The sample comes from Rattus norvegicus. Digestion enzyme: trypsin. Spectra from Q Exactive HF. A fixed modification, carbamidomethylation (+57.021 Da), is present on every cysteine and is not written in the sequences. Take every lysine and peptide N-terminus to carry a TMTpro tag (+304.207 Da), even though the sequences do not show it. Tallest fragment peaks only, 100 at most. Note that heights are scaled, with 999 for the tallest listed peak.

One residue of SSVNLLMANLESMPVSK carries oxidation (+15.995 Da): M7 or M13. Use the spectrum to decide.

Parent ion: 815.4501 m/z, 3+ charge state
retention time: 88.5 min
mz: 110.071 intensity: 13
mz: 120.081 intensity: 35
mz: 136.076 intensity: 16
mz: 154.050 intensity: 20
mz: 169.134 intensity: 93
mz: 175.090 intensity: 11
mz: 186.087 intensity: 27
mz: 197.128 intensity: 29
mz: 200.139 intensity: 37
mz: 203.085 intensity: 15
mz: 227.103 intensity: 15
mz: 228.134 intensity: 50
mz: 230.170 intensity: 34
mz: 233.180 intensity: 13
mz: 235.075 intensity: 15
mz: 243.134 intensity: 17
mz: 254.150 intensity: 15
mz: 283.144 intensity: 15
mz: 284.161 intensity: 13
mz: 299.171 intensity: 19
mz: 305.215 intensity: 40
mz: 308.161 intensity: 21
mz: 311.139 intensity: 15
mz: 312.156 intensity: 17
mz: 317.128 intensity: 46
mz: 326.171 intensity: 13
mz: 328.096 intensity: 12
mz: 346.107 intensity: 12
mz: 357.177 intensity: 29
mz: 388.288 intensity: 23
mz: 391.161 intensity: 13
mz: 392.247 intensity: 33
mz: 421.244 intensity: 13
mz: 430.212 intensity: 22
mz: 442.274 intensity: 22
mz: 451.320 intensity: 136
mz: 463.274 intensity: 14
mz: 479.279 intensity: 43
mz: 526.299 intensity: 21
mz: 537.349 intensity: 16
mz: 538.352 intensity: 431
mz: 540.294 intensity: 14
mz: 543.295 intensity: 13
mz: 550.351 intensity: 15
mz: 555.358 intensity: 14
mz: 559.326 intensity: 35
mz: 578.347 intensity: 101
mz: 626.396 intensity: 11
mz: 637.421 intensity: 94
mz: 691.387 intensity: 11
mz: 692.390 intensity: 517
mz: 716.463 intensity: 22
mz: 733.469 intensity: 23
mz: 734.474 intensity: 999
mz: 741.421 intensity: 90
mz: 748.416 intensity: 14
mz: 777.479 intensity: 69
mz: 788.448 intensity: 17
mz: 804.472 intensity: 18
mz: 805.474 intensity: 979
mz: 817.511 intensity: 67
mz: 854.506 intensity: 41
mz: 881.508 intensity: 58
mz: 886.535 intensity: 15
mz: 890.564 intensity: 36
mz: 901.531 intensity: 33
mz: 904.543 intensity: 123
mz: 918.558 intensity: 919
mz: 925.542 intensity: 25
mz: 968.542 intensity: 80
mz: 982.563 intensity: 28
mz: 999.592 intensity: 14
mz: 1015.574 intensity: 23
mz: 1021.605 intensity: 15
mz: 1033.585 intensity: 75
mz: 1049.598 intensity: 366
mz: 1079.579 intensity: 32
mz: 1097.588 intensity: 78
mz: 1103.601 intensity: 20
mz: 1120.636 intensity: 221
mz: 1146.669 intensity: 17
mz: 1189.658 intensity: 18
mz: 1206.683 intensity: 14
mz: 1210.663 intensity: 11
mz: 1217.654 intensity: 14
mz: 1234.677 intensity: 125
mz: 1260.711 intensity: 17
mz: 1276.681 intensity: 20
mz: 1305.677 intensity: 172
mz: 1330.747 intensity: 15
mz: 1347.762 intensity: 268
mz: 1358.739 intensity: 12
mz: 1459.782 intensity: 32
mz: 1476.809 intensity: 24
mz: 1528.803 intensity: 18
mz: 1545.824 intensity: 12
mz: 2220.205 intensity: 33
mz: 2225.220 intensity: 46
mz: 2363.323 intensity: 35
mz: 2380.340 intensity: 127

So it is M13: SSVNLLMANLESM(ox)PVSK. There is a fit between b7 at 1049.598, b8 at 1120.636 and b10 at 1347.762 and M13, and none between b7 at 1049.598, b8 at 1120.636 and b10 at 1347.762 and M7.

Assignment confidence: 0.99
Assigned peaks:
- internal PV-CO, 169.134
- internal MA-CO, 175.090
- internal AN, 186.087
- internal PV, 197.128
- internal NL-CO, 200.139
- internal MA, 203.085
- internal NL, 228.134
- internal SM(ox), 235.075
- internal LE, 243.134
- internal PVS, 284.161
- internal ANL, 299.171
- cleaved tag, 305.215
- internal MAN, 317.128
- internal NLE, 357.177
- b1, 392.247
- internal LMAN, 430.212
- y1, 451.320
- b2, 479.279
- y2, 538.352
- y7-H2O++, 540.294
- a3, 550.351
- b3, 578.347
- y3, 637.421
- b4, 692.390
- y4-H2O, 716.463
- y4, 734.474
- a5, 777.479
- b5-NH3, 788.448
- b5, 805.474
- y5-CH4SO, 817.511
- y5, 881.508
- a6, 890.564
- b6-NH3, 901.531
- y6-CH4SO, 904.543
- b6, 918.558
- y6, 968.542
- a7, 1021.605
- y7-CH4SO, 1033.585
- b7, 1049.598
- y7-H2O, 1079.579
- y7, 1097.588
- b8-NH3, 1103.601
- b8, 1120.636
- y8-CH4SO, 1146.669
- a9, 1206.683
- y8, 1210.663
- b9-NH3, 1217.654
- b9, 1234.677
- y9-CH4SO, 1260.711
- b10-NH3, 1330.747
- b10, 1347.762
- b11-NH3, 1459.782
- b11, 1476.809
- b12-H2O, 1545.824